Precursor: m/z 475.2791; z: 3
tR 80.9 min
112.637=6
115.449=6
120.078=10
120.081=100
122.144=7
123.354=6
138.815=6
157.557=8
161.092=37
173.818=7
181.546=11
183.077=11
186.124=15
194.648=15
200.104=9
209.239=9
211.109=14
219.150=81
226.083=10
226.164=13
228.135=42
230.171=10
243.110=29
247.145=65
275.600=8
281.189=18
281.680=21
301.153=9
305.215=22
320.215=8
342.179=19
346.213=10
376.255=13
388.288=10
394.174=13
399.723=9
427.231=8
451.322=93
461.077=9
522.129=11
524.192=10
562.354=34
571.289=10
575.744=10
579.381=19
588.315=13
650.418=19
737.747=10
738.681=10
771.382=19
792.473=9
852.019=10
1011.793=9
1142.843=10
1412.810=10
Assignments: y1 +K(+304.21) at 451.322, y1++ at 226.164, y2 +Q at 579.381, y3 +A at 650.418, b2 +FV at 247.145, b3 +V at 346.213, b5 +QN at 588.315, y2-NH3 at 562.354, y2-NH3++ at 281.680, b5-NH3 at 571.289, a2 at 219.150, AQ internal at 200.104, VQ internal at 228.135, QN internal at 243.110, NVS internal at 301.153, VQN internal at 342.179, imm. F at 120.081, intact tag at 305.215
Matches:
* FVVQNVSAQK(+304.21), confident
Chemical formula: C58[13C]7H107N15[15N]2O18; Precursor mass error: -0.1 ppm; Share of listed intensity explained: 60%; Bond coverage: 6 of 9; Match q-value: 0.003; Organism: Mus musculus; Precursor neutral mass: 1422.815 Da

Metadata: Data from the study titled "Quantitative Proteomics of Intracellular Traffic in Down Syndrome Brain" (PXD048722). Species: Mus musculus. The sample: strain: Ts65Dn x B6C3F1 offspring; material: cerebral cortex synaptic fraction; extract: Triton-insoluble synaptic fraction. Protein digestion was performed with trypsin. Instrument | Orbitrap Fusion.